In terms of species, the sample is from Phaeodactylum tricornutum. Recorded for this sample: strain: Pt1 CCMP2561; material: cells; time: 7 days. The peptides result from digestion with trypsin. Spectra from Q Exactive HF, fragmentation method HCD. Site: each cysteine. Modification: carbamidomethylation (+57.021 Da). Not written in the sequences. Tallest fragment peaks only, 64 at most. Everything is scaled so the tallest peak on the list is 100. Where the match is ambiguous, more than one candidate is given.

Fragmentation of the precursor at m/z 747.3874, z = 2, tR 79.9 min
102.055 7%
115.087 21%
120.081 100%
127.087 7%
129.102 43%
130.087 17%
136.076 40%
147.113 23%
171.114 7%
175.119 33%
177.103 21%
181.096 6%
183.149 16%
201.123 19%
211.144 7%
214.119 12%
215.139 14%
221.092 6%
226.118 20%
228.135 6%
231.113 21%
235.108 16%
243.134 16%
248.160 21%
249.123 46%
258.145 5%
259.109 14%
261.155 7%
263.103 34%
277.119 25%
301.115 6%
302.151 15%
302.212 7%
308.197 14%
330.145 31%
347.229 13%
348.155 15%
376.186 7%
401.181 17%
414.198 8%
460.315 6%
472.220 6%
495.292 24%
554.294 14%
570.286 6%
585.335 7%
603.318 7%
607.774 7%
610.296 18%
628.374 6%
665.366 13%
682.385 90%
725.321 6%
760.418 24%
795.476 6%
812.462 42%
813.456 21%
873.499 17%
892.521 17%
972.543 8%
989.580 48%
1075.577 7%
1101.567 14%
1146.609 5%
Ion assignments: 120.081 imm F; 249.123 a2; 129.102 y1-H2O; 330.145 b3-H2O; 277.119 b2; 760.418 y7; 147.113 y1; 248.160 y2; 130.087 y1-NH3; 401.181 b4-H2O; 873.499 y8; 302.151 int MLG; 348.155 b3; 259.109 b2-H2O; 347.229 y3; 214.119 int AAA; 414.198 int LGNE; 1075.577 y10; 102.055 a1; 460.315 y4; 472.220 b5-H2O; 301.115 int GNE; 1146.609 y11
Top candidate: EFAAAMLGNELVTK, 0.99
Elemental formula: C66H108N16O21S
Calculated mass: 1492.7596 Da
Error: +0.5 ppm
Explained intensity: 41%
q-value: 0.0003
Protein match: Succinate--CoA ligase [ADP-forming] subunit beta, mitochondrial (PHATRDRAFT_26921, B7FXA2)
Organism: Phaeodactylum tricornutum
Measured neutral mass: 1492.760 Da
Order taken from the database: E1-F2, A5-M6, G8-E10